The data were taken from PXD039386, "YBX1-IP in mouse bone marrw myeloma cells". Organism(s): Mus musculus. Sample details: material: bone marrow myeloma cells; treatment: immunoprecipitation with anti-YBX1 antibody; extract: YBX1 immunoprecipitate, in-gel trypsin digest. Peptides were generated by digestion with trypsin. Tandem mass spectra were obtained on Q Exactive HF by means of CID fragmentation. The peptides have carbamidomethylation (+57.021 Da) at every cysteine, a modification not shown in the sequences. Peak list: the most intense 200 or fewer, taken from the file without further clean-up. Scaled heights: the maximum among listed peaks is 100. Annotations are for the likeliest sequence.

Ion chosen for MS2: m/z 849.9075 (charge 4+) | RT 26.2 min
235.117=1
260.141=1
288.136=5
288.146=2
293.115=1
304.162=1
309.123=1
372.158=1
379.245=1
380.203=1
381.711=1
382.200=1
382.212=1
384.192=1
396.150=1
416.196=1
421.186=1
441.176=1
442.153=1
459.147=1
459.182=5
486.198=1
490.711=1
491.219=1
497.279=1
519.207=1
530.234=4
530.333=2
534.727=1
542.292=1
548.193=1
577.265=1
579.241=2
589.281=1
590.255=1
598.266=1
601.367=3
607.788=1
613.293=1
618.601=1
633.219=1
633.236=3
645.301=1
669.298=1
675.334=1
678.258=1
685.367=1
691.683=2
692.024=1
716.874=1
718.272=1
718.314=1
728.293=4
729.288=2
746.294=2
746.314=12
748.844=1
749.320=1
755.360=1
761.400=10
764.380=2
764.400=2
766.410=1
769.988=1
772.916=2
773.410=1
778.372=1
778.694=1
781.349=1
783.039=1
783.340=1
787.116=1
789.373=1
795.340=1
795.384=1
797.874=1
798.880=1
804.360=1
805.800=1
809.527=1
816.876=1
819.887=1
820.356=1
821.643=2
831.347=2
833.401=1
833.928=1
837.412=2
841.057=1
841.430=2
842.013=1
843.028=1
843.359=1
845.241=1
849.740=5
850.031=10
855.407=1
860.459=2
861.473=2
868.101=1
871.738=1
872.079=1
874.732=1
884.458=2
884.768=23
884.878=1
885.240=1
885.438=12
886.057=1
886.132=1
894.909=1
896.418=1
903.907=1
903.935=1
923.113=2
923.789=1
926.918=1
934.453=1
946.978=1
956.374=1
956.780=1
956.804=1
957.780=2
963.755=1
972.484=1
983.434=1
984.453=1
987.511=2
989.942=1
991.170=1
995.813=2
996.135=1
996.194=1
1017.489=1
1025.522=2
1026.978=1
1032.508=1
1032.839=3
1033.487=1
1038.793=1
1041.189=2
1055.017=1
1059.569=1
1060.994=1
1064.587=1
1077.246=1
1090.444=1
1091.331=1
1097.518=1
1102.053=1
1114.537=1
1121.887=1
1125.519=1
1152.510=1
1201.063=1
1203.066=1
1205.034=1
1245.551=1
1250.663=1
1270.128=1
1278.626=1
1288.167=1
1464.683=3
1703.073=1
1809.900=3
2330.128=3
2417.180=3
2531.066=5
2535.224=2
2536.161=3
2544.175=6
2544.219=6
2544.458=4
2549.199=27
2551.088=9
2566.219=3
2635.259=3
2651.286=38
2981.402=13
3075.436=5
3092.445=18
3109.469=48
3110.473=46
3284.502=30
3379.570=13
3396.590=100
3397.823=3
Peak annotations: 304.16 y2, 530.33 y4, 601.37 y5, 761.40 y6, 860.46 y7, 1059.57 y9, 772.92 y13^2+, 841.43 y14^2+, 691.68 y17^3+, 2330.13 y19, 2417.18 y20, 2651.29 y22, 2981.40 y25, 3109.47 y26, 288.14 b2, 416.20 b3, 530.23 b4, 746.31 b6, 490.71 b8^2+, 598.27 b10^2+, 983.43 b16^2+, 1205.03 b20^2+, 764.40 y13-NH3^2+, 946.98 y16-NH3^2+, 3092.45 y26-NH3, 728.29 b6-H2O, 3075.44 b26-H2O, 260.14 a2, 718.31 a6, 3396.59 prec, 379.25 internal HLK, 459.18 internal QNTD, 692.02 y17^3+ isotope, 3110.47 y26 isotope
Call: (carb)-IMQNTDPHSQEYVEHLKDEAQVCAIIER
Estimated probability: 85%
Other candidates: something else, 15%
PTMs: carbamylation on the N-terminus
Molecular formula: C143H226N42O50S2
Calculated monoisotopic mass: 3395.5874 Da
Error: +4.0 ppm
Bonds covered: 18 of 27
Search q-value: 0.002
Order not fixed by the main ion series: I1-M2, T5-D6, P7-H8, Y12-E14, K17-E19, E27-R28